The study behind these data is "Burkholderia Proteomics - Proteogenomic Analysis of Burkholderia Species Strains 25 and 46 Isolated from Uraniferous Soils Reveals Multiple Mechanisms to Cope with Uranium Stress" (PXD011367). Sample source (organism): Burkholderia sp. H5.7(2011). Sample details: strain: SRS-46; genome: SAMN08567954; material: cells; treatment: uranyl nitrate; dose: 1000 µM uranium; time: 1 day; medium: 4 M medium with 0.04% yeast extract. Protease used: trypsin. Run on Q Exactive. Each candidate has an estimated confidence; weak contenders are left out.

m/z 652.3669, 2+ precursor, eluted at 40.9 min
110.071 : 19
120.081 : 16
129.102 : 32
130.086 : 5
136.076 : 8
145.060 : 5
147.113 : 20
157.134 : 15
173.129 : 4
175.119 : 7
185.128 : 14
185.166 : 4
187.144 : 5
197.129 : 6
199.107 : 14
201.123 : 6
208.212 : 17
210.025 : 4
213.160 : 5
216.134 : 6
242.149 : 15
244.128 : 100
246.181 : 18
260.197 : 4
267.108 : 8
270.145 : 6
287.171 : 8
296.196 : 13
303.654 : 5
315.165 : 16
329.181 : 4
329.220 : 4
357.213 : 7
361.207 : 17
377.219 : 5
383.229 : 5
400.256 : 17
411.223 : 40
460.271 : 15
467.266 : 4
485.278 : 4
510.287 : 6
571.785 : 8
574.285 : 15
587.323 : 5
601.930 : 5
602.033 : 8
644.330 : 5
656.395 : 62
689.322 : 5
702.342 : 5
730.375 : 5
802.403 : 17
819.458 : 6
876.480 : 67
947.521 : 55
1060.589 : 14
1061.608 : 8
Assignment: SGVLAGYPVVDVK
Estimated confidence: 99%
Formula: C60H98N14O18
Precursor mass error: +0.7 ppm
Share of listed intensity explained: 68%
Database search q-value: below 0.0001
Precursor neutral mass: 1302.719 Da
Marked peaks:
129.102	y1-H2O+
130.086	y1-NH3+
136.076	immonium Y
145.060	b2+
147.113	y1+
157.134	internal-LA-CO
185.128	internal-LA
185.166	internal-VL-CO
197.129	internal-PV
213.160	internal-VL
216.134	a3+
242.149	internal-LAG
244.128	b3+
246.181	y2+
296.196	internal-PVV
329.220	a4+
357.213	b4+
361.207	y3+
411.223	internal-PVVD
460.271	y4+
467.266	b6-H2O+
510.287	internal-PVVDV
656.395	y6+
819.458	y7+
876.480	y8+
947.521	y9+
1060.589	y10+